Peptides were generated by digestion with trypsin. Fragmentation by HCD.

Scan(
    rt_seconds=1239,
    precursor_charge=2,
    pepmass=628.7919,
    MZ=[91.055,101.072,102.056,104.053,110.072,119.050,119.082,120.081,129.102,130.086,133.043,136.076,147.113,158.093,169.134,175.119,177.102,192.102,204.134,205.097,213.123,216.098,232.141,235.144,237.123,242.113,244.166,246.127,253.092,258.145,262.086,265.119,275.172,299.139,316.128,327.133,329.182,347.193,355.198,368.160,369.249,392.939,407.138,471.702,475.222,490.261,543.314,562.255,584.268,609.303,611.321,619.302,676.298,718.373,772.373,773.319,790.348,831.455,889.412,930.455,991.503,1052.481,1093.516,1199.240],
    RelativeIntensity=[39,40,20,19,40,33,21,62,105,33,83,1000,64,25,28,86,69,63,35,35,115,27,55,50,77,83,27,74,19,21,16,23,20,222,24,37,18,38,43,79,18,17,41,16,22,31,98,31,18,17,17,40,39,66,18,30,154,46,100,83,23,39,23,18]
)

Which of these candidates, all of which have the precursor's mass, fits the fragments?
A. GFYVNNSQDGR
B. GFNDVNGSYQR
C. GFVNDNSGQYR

A, i.e. GFYVNNSQDGR. Series b and y, matched ions: 10 for A, 3 for B and 3 for C.

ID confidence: 90%
Annotation: 175.12 [y1 +R]; 232.14 [y2 +G]; 475.22 [y4 +QD]; 562.26 [y5 +S]; 676.30 [y6 +N]; 790.35 [y7 +N]; 889.41 [y8 +V]; 1052.48 [y9 +Y]; 205.10 [b2 +GF]; 368.16 [b3 +Y]; 158.09 [y1-NH3]; 773.32 [y7-NH3]; 177.10 [a2]; 216.10 [internal-SQ]; 101.07 [Imm-Q]; 120.08 [Imm-F]; 136.08 [Imm-Y]